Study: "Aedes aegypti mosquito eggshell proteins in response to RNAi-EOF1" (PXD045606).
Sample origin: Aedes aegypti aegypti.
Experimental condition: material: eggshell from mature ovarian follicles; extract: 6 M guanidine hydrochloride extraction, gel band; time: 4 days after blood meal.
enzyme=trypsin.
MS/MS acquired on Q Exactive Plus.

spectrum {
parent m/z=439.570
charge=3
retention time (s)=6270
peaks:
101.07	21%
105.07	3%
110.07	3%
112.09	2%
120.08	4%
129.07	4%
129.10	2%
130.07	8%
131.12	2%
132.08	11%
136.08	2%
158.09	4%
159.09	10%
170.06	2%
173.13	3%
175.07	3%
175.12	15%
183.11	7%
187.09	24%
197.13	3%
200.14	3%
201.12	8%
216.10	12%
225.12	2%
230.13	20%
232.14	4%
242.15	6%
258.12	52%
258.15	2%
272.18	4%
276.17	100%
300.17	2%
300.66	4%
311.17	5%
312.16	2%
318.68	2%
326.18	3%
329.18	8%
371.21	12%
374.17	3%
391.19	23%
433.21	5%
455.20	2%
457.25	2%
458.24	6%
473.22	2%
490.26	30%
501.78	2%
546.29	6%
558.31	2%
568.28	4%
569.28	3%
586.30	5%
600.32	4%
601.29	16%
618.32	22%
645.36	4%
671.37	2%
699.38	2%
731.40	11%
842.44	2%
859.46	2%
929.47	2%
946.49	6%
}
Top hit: AWISQLQVDTR
Match probability: 99%
Competing matches: n/a
Mods: none
Calculated monoisotopic mass: 1315.6884 Da
Bond coverage: 9 of 10
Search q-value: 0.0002
Observed mass: 1315.688 Da
Residues whose order the peaks leave open: A1-W2
Annotation: 175.12 y1; 276.17 y2; 391.19 y3; 490.26 y4; 618.32 y5; 731.40 y6; 859.46 y7; 946.49 y8; 258.12 b2; 371.21 b3; 458.24 b4; 586.30 b5; 699.38 b6; 158.09 y1-NH3; 374.17 y3-NH3; 601.29 y5-NH3; 300.66 y5-H2O(2+); 842.44 y7-NH3; 929.47 y8-NH3; 568.28 b5-H2O; 230.13 a2; 173.13 int. IS-CO; 183.11 int. IS-H2O; 201.12 int. IS; 216.10 int. SQ; 242.15 int. QL; 272.18 int. WI-CO; 300.17 int. WI; 311.17 int. ISQ-H2O; 329.18 int. ISQ; 101.07 imm. Q; 112.09 imm. R-NH3; 159.09 imm. W